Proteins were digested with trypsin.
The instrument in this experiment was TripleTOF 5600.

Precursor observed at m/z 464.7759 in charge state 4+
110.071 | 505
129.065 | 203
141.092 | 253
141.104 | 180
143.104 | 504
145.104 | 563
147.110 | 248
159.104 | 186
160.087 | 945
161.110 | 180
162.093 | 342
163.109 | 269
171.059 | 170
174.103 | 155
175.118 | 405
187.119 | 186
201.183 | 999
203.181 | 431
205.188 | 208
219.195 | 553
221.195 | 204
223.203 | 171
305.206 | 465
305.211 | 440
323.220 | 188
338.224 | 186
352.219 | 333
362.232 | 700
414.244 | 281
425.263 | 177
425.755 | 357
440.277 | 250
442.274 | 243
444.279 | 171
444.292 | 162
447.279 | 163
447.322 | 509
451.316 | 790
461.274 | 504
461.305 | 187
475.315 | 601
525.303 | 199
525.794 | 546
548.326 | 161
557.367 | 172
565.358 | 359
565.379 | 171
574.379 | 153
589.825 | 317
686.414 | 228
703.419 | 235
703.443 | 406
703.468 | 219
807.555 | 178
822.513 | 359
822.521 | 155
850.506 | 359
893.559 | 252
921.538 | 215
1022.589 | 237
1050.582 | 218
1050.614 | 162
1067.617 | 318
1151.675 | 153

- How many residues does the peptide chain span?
  10 residues in total.

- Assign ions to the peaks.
  451.316 [y1 +K(itraq8)], 565.358 [y2 +N], 461.305 [b1 +(itraq8)-R], 703.443 [b3 +IE], 352.219 [b3++], 850.506 [b4 +F], 425.755 [b4++], 921.538 [b5 +A], 461.274 [b5++], 1050.582 [b6 +E], 525.794 [b6++], 589.825 [b7++ +Q], 548.326 [y2-NH3], 557.367 [b2-NH3], 686.414 [b3-NH3], 822.513 [a4], 1022.589 [a6], 305.211 [cleaved tag]

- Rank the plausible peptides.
  (itraq8)-RIEFAEQINK(itraq8) (confident, 99%)

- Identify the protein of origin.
  Pinin (Pnn, O35691), residues 270 to 279.

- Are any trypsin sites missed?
  1; cleavage was missed after R1.